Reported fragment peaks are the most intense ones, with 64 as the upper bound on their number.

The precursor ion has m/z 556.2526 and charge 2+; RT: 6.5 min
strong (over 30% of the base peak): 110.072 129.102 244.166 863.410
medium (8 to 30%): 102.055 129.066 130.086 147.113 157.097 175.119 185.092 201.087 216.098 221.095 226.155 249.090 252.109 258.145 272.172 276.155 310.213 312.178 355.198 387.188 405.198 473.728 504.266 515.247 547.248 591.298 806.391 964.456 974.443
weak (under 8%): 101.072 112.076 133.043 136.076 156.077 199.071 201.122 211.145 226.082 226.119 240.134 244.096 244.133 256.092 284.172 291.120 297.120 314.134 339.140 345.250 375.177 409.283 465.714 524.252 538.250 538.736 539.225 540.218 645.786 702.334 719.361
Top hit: M[Oxidation]TGSQSVEEK (confident, 99%)
Chemical formula: C43H74N12O20S; Calculated mass: 1110.4863 Da; Precursor mass error: +3.9 ppm; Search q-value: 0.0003; Order taken from the database: none
Ions assigned: y8 at 863.410; y1-H2O at 129.102; y1 at 147.113; b2 at 249.090; y5 at 591.298; y2 at 276.155; a2 at 221.095; y9-H2O++ at 473.728; p-H2O++ at 547.248; b2-CH4SO at 185.092; y2-H2O at 258.145; y3 at 405.198; y3-H2O at 387.188; y1-NH3 at 130.086; immonium E at 102.055; y7 at 806.391; y9 at 964.456; y4 at 504.266; p-CH4SO++ at 524.252; y6-NH3 at 702.334; y6 at 719.361; immonium Q at 101.072

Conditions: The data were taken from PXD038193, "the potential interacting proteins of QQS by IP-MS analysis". Organism(s): Arabidopsis thaliana. Recorded for this sample: material: anthers; time: flower stage 12-15; genotype: QQS overexpression (35S:QQS-Flag); extract: anti-FLAG immunoprecipitation. Proteins were subjected to digestion with trypsin. Instrument and fragmentation method: LTQ, HCD.